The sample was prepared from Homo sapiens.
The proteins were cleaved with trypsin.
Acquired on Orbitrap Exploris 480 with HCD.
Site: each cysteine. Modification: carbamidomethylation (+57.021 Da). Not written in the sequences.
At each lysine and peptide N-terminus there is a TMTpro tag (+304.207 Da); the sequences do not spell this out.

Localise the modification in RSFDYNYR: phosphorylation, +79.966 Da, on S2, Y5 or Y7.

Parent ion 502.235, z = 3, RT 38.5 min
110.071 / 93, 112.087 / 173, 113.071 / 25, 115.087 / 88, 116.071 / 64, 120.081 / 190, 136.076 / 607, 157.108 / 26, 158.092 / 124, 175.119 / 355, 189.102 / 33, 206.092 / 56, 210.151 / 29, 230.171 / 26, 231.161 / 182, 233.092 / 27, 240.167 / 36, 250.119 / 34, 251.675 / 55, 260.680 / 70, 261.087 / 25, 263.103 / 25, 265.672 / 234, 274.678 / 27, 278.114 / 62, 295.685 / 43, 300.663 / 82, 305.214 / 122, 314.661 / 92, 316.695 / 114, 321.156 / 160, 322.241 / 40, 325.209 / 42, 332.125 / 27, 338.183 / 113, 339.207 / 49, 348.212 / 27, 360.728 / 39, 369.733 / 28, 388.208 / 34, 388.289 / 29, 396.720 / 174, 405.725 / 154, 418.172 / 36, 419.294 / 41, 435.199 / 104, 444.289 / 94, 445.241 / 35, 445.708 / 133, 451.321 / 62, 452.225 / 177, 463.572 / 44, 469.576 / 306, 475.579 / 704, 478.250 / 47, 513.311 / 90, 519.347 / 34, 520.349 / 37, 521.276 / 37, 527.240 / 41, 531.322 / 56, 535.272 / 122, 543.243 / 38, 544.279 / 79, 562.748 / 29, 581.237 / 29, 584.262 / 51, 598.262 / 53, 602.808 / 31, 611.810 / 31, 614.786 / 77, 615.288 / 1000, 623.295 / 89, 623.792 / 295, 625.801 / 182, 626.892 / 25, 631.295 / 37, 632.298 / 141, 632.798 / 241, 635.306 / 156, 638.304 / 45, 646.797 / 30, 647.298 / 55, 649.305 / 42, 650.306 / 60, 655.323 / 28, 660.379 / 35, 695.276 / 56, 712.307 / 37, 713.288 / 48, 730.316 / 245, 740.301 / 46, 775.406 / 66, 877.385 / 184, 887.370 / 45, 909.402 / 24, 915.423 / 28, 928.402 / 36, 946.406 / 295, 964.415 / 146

Ion evidence (y4 at 615.288, y5 at 730.316 and y6 at 877.385) fits S2, not Y5. The ions y4 at 615.288, y5 at 730.316 and y6 at 877.385 fit S2 and not Y7. Result: site S2, RS(+79.97)FDYNYR.

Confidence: confident
Peaks accounted for: 112.087 [imm. R-NH3], 120.081 [imm. F], 136.076 [imm. Y], 157.108 [y1-H2O], 158.092 [y1-NH3], 175.119 [y1], 231.161 [b1²⁺], 250.119 [int(YN-CO)], 263.103 [int(FD)], 265.672 [b2-H3PO4²⁺], 278.114 [int(YN)], 305.214 [whole tag], 314.661 [b2²⁺], 321.156 [y2-NH3], 338.183 [y2], 339.207 [b3-H3PO4²⁺], 396.720 [b4-H3PO4²⁺], 435.199 [y3-NH3], 445.708 [b4²⁺], 452.225 [y3], 469.576 [parent-H3PO4³⁺], 478.250 [b5-H3PO4²⁺], 527.240 [b5²⁺], 535.272 [b6-H3PO4²⁺], 584.262 [b6²⁺], 598.262 [y4-NH3], 615.288 [y4], 712.307 [y5-H2O], 713.288 [y5-NH3], 730.316 [y5], 877.385 [y6], 946.406 [y7-H3PO4]